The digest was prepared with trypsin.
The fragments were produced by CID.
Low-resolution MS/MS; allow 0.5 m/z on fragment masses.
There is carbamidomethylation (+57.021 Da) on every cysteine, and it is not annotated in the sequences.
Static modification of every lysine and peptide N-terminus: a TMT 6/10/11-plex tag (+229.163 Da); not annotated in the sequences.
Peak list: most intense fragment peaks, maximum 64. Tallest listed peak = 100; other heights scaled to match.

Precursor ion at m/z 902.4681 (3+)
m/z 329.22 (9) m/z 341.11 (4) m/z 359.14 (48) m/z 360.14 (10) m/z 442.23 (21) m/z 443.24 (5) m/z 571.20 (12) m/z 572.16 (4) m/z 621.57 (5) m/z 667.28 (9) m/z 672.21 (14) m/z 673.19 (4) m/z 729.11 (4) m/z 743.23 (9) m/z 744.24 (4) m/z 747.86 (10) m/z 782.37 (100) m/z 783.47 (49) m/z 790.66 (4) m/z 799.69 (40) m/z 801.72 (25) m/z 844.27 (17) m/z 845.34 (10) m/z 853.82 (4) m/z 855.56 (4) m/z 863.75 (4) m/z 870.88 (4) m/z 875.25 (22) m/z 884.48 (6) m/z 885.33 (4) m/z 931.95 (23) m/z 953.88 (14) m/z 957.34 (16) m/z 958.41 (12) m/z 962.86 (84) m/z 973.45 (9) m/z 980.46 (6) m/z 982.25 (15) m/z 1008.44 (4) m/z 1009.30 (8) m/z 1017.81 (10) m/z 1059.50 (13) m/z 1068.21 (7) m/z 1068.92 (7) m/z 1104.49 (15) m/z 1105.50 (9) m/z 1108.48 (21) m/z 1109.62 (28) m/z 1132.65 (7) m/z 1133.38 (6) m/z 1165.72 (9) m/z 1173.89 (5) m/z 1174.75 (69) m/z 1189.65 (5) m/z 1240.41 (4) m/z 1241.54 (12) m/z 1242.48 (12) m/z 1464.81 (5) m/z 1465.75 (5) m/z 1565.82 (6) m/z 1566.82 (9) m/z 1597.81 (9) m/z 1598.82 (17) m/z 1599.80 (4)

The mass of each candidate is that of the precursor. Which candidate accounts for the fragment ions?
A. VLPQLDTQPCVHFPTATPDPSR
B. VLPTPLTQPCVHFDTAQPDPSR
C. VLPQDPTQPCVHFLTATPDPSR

Answer: C, VLPQDPTQPCVHFLTATPDPSR.

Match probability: 99%
Ions assigned: 359.14 -> y3, 571.20 -> y5, 672.21 -> y6, 743.23 -> y7, 844.27 -> y8, 957.34 -> y9, 1104.49 -> y10, 1241.54 -> y11, 1597.81 -> y14, 799.69 -> y14^2+, 962.86 -> y17^2+, 1132.65 -> y20^2+, 329.22 -> b1, 442.23 -> b2, 667.28 -> b4, 782.37 -> b5, 980.46 -> b7, 1108.48 -> b8, 1464.81 -> b11, 801.72 -> b12^2+, 875.25 -> b13^2+, 931.95 -> b14^2+, 982.25 -> b15^2+, 1017.81 -> b16^2+, 1068.21 -> b17^2+, 1173.89 -> b19^2+, 341.11 -> y3-18, 1008.44 -> b16-18^2+, 953.88 -> y17-17^2+ or y17-18^2+, 973.45 -> b15-17^2+ or b15-18^2+, 1059.50 -> b17-17^2+ or b17-18^2+, 360.14 -> y3 isotope, 443.24 -> b2 isotope, 572.16 -> y5 isotope, 673.19 -> y6 isotope, 744.24 -> y7 isotope, 783.47 -> b5 isotope, 845.34 -> y8 isotope, 958.41 -> y9 isotope, 1105.50 -> y10 isotope, 1242.48 -> y11 isotope, 1465.75 -> b11 isotope